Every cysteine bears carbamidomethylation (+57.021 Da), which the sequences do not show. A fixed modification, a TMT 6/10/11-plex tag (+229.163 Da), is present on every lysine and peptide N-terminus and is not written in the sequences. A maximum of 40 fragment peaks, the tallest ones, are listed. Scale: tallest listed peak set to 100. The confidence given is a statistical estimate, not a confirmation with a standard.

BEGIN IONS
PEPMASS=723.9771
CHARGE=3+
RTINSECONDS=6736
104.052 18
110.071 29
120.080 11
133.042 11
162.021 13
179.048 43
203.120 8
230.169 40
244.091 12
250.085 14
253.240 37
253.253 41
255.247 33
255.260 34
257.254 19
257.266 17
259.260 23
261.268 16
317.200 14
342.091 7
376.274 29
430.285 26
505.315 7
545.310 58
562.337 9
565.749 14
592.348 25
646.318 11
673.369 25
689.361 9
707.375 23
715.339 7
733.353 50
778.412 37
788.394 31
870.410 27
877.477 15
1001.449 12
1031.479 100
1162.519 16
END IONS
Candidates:
* EDTASHMETEQFDGIAC (prob. 90%)
Modified residues: only the fixed ones
Calculated mass: 2168.9193 Da
Mass error: -4.5 ppm
Cleavages seen: 7 of 16
Precursor neutral mass: 2168.909 Da
Peptide ends: one end was not made by the enzyme
Peak labels:
104.05	M immonium
110.07	H immonium
120.08	F immonium
133.04	C(cam) immonium
179.05	y1
230.17	whole tag
250.09	y2
565.75	b8 2+
646.32	b4
715.34	b5-H2O
733.35	b5
870.41	b6
1001.45	b7

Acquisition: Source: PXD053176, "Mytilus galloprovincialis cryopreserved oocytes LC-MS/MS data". Sample organism: Mytilus galloprovincialis. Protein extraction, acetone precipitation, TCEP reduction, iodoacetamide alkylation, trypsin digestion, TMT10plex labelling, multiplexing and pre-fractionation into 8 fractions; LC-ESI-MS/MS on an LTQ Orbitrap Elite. The protease here was trypsin. Mass spectrometer used: LTQ Orbitrap Elite.